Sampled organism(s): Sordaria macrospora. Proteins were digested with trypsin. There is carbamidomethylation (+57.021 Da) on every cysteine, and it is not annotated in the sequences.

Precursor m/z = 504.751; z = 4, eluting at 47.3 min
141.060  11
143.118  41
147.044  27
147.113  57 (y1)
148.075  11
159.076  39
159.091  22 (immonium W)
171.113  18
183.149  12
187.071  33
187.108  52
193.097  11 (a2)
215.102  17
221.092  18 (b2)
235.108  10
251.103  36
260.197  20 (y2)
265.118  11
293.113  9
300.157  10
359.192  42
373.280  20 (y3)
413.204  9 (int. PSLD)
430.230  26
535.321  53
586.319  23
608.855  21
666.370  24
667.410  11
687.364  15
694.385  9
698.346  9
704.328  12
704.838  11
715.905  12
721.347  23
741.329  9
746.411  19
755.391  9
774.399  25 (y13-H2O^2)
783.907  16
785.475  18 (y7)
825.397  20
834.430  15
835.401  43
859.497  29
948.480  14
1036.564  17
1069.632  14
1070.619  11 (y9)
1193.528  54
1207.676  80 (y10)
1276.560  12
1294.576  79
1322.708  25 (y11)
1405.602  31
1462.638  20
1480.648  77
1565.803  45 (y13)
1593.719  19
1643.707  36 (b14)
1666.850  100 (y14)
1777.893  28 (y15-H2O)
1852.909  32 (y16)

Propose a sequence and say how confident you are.
YGETGWDHREPSLDIIK (secure)

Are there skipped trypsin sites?
missed=1; after R9.

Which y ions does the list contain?
y1, y2, y3, y7, y9, y10, y11, y13, y14 and y16.

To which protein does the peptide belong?
Biotin carboxylase (SMACR_09567, A0A8S8ZG96), residues 1051 to 1067.

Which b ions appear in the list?
b2 and b14.